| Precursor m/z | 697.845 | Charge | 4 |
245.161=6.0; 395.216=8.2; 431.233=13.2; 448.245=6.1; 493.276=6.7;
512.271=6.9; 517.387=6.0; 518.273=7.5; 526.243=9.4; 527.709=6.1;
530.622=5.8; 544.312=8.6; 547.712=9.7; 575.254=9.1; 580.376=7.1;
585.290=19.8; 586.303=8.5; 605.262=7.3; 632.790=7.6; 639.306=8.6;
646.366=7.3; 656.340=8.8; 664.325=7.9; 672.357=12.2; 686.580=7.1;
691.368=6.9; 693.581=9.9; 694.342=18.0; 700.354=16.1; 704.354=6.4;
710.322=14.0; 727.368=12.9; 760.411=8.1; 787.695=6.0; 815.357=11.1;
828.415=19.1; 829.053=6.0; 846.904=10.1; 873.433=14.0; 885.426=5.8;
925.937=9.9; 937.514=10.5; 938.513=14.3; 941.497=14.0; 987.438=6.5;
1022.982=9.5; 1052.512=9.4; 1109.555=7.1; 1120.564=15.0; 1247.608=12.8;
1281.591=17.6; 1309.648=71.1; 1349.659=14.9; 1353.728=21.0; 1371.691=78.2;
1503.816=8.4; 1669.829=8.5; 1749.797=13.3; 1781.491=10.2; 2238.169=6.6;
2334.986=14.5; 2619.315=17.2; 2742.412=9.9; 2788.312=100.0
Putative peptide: GNPGSHFC(cam)GGTLIHPS(-h2o)FVLTAAHC(cam)LR
Confidence in the match: less likely
Competing matches: GNPGSHFC(cam)GGT(-h2o)LIHPSFVLTAAHC(cam)LR (less likely); GNPGS(-h2o)HFC(cam)GGTLIHPSFVLTAAHC(cam)LR (less likely)
The peaks do not settle the modification site.
Peaks accounted for (best match): y9-17(2+) at 512.27 | b11-18(2+) at 527.71 | y4 at 585.29 | y5-17 at 639.31 | y5 at 656.34 | p-17(4+) at 693.58 | y6 at 727.37 | y7 at 828.42 | y8 at 941.50 | b20-17(2+) at 1022.98 | b13-17 at 1281.59 | y12 at 1353.73

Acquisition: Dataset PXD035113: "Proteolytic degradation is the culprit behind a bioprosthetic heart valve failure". The sample was taken from Homo sapiens. enzyme=trypsin. What were the spectra measured on? maXis.